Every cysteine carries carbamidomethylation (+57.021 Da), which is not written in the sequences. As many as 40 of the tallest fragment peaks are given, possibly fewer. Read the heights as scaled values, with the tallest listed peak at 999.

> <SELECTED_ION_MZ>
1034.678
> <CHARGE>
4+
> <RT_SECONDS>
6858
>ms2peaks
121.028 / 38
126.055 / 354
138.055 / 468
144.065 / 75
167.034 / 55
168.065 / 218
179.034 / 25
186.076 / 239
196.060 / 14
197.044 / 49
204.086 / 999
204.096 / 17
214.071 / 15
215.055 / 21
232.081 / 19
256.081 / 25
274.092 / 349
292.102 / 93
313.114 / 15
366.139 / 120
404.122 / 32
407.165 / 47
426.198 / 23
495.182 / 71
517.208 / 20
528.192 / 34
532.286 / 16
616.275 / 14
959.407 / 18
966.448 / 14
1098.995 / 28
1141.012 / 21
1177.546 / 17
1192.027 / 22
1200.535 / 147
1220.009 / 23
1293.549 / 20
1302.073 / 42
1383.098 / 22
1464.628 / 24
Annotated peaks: {"y(4)": 532.286, "b(3)": 404.122, "b(4)": 517.208, "b(5)": 616.275, "b(8)": 959.407, "HexNAc fragment oxonium": 138.055, "HexNAc fragment oxonium": 144.065, "HexNAc-2H2O oxonium": 168.065, "HexNAc-H2O oxonium": 186.076, "HexNAc oxonium": 204.086, "NeuAc-H2O oxonium": 274.092, "NeuAc oxonium": 292.102, "HexHexNAc oxonium": 366.139, "Hex2HexNAc oxonium": 528.192, "Y0 2+": 1098.995, "Y1 2+": 1200.535, "Y2 2+": 1302.073, "Y3 2+": 1383.098}
Rank 1: DQCIVDDITYNVNDTFHK plus an N-glycan near 1939 Da; its composition is open, good
Precursor neutral mass: 4134.683 Da

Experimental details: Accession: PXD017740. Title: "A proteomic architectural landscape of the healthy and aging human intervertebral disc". The sample was prepared from Homo sapiens. The proteins were cleaved with trypsin. Note that the data were acquired on Orbitrap Fusion Lumos with HCD fragmentation.